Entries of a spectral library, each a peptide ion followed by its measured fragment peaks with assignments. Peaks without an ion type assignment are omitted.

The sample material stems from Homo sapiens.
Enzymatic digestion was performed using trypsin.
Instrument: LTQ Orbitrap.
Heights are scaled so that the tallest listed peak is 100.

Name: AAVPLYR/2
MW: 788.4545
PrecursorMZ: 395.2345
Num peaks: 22
70.066 22 imm P
72.082 100 imm V
86.097 22 imm L/I
115.087 13 a2
136.076 5 imm Y
143.082 21 b2
158.093 1 y1-NH3
169.134 1 int(VP-CO)
175.119 14 y1
183.149 7 int(PL-CO)
197.129 11 int(VP)
211.144 5 int(PL)
242.150 2 b3
274.663 35 y4^2+
321.156 5 y2-NH3
338.182 8 y2
374.210 1 int(PLY)
434.240 1 y3-NH3
451.265 11 y3
531.295 8 y4-NH3
548.319 75 y4
647.387 5 y5
ID confidence: high, 98%

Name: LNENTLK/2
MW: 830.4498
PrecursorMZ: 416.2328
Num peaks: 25
74.061 2 imm T
84.045 7 imm E-H2O
84.081 17 imm K-NH3
86.097 100 imm L/I
87.056 3 imm N
102.055 7 imm E
129.102 9 y1-H2O
130.087 4 y1-NH3
147.113 7 y1
187.144 1 int(TL-CO)
197.129 1 int(TL-H2O)
200.139 4 a2
211.107 4 b2-NH3
215.139 4 int(TL)
216.098 1 int(NT)
228.134 7 b2
244.093 2 int(NE)
260.197 2 y2
361.244 2 y3
459.180 2 int(NENT)
475.288 5 y4
586.316 2 y5-H2O
604.329 7 y5
701.346 7 y6-NH3
718.375 13 y6
ID confidence: high, 99%